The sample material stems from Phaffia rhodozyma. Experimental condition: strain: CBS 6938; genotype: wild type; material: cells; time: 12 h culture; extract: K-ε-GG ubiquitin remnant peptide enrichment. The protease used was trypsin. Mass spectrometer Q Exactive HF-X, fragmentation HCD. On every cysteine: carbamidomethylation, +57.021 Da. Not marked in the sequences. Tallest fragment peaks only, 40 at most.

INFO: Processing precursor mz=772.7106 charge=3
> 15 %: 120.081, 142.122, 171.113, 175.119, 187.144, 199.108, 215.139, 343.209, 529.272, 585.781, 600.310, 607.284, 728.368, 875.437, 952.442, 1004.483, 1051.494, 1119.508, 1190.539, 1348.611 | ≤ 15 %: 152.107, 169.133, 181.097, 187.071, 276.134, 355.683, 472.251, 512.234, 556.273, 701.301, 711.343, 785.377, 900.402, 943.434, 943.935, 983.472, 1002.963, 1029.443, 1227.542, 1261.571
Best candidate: LTPTPSEK(+114.04)SAADEFQAGEPAR [99%]
Modifications: a diglycine remnant of ubiquitin on K8
Formula: C98H154N28O37
Theoretical neutral mass: 2315.1030 Da
Precursor error: +3.0 ppm
Share of listed intensity explained: 87%
Bond coverage: 15 of 20
Stretches of unproven order: L1-T2, P5-K8, P19-A20
Fragment annotation:
mz,ion
600.310,y6
529.272,y5
952.442,y17 2+
343.209,y3
728.368,y7
199.108,int(TP)
187.144,a2
215.139,b2
171.113,int(TP-CO)
875.437,y8
1051.494,y19 2+
1119.508,y10
120.081,immonium F
1190.539,y11
1004.483,y9
1348.611,y13
175.119,y1
943.935,y17-NH3 2+
556.273,int(PSEK(+114.04))
276.134,int(FQ)
472.251,y4
711.343,y7-NH3
181.097,int(TP-H2O)
355.683,y7-H2O 2+
943.434,y17-H2O 2+
1002.963,y18 2+
1261.571,y12
512.234,int(PTPSE)
187.071,int(AD)